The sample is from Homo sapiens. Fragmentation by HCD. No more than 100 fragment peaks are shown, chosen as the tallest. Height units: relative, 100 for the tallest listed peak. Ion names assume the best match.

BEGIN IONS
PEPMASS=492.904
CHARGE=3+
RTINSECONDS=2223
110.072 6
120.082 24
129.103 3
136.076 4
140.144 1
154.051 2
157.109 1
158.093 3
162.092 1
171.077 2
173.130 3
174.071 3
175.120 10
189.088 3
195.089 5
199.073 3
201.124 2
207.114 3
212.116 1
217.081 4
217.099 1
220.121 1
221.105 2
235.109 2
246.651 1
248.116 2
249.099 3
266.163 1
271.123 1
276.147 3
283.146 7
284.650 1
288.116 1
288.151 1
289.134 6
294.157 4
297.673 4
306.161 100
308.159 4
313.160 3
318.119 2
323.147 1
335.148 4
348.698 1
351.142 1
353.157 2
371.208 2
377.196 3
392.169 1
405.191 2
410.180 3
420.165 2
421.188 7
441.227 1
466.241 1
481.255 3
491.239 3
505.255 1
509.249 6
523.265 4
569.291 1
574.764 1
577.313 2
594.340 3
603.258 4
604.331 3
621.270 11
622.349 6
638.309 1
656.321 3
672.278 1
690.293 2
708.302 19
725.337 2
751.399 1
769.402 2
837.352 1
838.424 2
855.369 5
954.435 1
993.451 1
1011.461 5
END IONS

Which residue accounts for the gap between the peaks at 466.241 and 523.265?
The spacing of 57.024 matches glycine (G), whose residue mass is 57.021.

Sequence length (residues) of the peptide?
13 residues in total.

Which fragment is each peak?
175.120,y1
306.161,y2
421.188,y3
621.270,y5
708.302,y6
855.369,y7
954.435,y8
1011.461,y9
574.764,y10++
201.124,b2
466.241,b4
523.265,b5
769.402,b7
157.109,y1-H2O
158.093,y1-NH3
288.151,y2-H2O
289.134,y2-NH3
603.258,y5-H2O
690.293,y6-H2O
837.352,y7-H2O
993.451,y9-H2O
505.255,b5-H2O
751.399,b7-H2O
838.424,b8-H2O
173.130,a2
189.088,internal SE-CO
195.089,internal HG
199.073,internal SE-H2O
207.114,internal FS-CO
217.081,internal SE
217.099,internal FS-H2O
235.109,internal FS
294.157,internal HGV
323.147,internal QHG
335.148,internal SQH-H2O
353.157,internal SQH
410.180,internal SQHG
441.227,internal HGVF
110.072,imm H
120.082,imm F

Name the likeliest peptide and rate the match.
1. LSQHGVFSEADMR (very strong)